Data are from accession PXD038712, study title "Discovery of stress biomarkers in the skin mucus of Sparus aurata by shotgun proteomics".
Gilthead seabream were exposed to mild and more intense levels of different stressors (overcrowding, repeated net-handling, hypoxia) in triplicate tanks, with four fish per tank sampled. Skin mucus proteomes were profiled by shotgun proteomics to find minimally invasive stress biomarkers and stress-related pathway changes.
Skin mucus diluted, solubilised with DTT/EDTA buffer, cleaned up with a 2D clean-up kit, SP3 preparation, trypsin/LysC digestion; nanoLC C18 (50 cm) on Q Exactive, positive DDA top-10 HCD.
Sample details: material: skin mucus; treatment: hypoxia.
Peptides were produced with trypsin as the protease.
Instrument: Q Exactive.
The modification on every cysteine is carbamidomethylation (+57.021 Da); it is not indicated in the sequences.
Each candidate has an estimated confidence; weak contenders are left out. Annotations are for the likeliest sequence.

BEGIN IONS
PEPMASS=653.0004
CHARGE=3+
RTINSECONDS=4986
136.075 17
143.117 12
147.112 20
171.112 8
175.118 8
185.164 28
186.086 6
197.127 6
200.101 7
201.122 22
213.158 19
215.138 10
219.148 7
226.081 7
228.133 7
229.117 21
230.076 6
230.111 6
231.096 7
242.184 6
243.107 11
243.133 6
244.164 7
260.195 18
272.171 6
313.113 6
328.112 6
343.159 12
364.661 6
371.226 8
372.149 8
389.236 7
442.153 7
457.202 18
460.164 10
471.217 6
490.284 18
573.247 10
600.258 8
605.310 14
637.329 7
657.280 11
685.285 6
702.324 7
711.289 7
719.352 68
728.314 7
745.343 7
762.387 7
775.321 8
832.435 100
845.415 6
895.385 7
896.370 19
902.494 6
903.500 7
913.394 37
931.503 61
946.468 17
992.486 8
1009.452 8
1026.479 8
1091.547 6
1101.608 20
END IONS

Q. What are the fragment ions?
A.
  147.112 y1 +K
  260.195 y2 +L
  389.236 y3 +E
  490.284 y4 +T
  605.310 y5 +D
  719.352 y6 +N
  832.435 y7 +I
  931.503 y8 +V
  1101.608 y10 +GL
  229.117 b2 +VE
  343.159 b3 +N
  471.217 b4 +Q
  600.258 b5 +E
  657.280 b6 +G
  728.314 b7 +A
  913.394 b9 +QG
  1026.479 b10 +L
  242.184 y2-H2O
  371.226 y3-H2O
  702.324 y6-NH3
  711.289 b7-NH3
  895.385 b9-H2O
  896.370 b9-NH3
  1009.452 b10-NH3
  201.122 a2
  143.117 internal GL-CO
  171.112 internal GL
  185.164 internal LV-CO
  186.086 internal QG
  200.101 internal AQ
  213.158 internal LV
  215.138 internal EL-CO
  228.133 internal IN
  230.076 internal ND
  231.096 internal TE
  243.107 internal NQ
  243.133 internal EL
  372.149 internal ENQ
  460.164 internal NDTE

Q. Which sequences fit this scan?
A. VENQEGAQGLVINDTELK, probability 99%